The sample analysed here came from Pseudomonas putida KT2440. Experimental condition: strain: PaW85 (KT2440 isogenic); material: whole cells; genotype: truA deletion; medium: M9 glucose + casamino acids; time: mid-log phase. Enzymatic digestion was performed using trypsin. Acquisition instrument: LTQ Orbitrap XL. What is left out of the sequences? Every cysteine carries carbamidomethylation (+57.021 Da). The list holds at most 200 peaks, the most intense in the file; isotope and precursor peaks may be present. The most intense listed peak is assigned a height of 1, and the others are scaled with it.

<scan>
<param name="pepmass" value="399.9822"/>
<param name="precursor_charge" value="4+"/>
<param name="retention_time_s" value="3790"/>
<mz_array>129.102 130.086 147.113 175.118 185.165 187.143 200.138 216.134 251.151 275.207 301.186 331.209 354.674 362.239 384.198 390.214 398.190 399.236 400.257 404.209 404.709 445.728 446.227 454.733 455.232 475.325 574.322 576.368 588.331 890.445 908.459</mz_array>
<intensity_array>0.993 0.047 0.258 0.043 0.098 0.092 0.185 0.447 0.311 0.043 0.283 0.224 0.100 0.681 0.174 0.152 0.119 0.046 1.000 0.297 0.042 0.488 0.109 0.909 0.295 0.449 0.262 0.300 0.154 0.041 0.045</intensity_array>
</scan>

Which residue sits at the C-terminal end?
That is lysine (K).

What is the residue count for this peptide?
Residue count: 14.

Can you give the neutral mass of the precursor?
The expression (m/z − 1.00728) × 4 evaluates to 1595.900 Da.

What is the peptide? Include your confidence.
LHGRDEVTLTLSKK
ID confidence: 99%
Other contenders: -

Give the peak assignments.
{"129.102": "y1-H2O", "130.086": "y1-NH3", "147.113": "y1", "216.134": "internal SK", "251.151": "b2", "275.207": "y2", "354.674": "b6^2", "362.239": "y3", "404.209": "b7^2", "404.709": "b7^2 M+1", "445.728": "b8-H2O^2", "446.227": "b8-H2O^2 M+1", "454.733": "b8^2", "455.232": "b8^2 M+1", "475.325": "y4", "576.368": "y5", "890.445": "b8-H2O", "908.459": "b8"}

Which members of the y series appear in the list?
y1, y2, y3, y4 and y5.

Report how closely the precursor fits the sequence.
Since the calculated m/z is 399.9822, the error works out to +0.1 ppm.

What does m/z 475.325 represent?
m/z 475.325 is due to y4, that is, the last 4 residues (LSKK), charge 1+.

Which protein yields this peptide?
DNA-directed RNA polymerase subunit alpha (rpoA, Q88QL1), residues 92 to 105.